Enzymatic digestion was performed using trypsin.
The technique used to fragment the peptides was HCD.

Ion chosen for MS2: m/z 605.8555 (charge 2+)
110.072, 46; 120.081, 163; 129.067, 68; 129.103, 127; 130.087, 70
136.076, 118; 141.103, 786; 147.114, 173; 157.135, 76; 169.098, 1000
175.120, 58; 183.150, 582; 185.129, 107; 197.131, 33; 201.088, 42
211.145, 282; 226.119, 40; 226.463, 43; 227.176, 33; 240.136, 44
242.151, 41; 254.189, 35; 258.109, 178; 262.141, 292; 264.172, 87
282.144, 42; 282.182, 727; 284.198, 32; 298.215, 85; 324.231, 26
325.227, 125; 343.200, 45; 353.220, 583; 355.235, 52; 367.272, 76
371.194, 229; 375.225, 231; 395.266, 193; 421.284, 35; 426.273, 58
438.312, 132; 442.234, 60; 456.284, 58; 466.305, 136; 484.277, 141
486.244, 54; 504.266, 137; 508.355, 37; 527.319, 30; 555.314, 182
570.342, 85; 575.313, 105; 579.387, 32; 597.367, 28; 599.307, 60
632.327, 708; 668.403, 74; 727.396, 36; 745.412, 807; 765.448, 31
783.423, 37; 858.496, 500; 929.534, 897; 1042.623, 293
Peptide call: APIAILGAEIDK
ID confidence: almost certain, 99%
Close rivals: n/a
Modified residues: none; Calculated mass: 1209.6969 Da; Precursor error: -0.4 ppm; Explained intensity: 86%; Backbone bonds with an ion: 10 of 11; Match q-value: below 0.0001; Measured neutral mass: 1209.696 Da; Order taken from the database: G7-A8
Annotated peaks:
110.072, 46 = ?; 120.081, 163 = ?; 129.067, 68 = internal-GA; 129.103, 127 = y1-18; 130.087, 70 = y1-17
136.076, 118 = ?; 141.103, 786 = a2; 147.114, 173 = y1; 157.135, 76 = internal-IA-28; 169.098, 1000 = b2
175.120, 58 = ?; 183.150, 582 = internal-PI-28; 185.129, 107 = internal-IA; 197.131, 33 = ?; 201.088, 42 = internal-AE
211.145, 282 = internal-PI; 226.119, 40 = ?; 226.463, 43 = ?; 227.176, 33 = internal-IL; 240.136, 44 = ?
242.151, 41 = internal-LGA; 254.189, 35 = a3; 258.109, 178 = internal-GAE; 262.141, 292 = y2; 264.172, 87 = b3-18
282.144, 42 = ?; 282.182, 727 = b3; 284.198, 32 = internal-ILG; 298.215, 85 = internal-IAI; 324.231, 26 = ?
325.227, 125 = a4; 343.200, 45 = ?; 353.220, 583 = b4; 355.235, 52 = internal-AILG; 367.272, 76 = ?
371.194, 229 = internal-LGAE; 375.225, 231 = y3; 395.266, 193 = internal-PIAI; 421.284, 35 = ?; 426.273, 58 = ?
438.312, 132 = a5; 442.234, 60 = ?; 456.284, 58 = ?; 466.305, 136 = b5; 484.277, 141 = ?
486.244, 54 = ?; 504.266, 137 = y4; 508.355, 37 = internal-PIAIL; 527.319, 30 = ?; 555.314, 182 = ?
570.342, 85 = y11^2; 575.313, 105 = ?; 579.387, 32 = b6; 597.367, 28 = ?; 599.307, 60 = ?
632.327, 708 = y6; 668.403, 74 = ?; 727.396, 36 = y7-18; 745.412, 807 = y7; 765.448, 31 = ?
783.423, 37 = ?; 858.496, 500 = y8; 929.534, 897 = y9; 1042.623, 293 = y10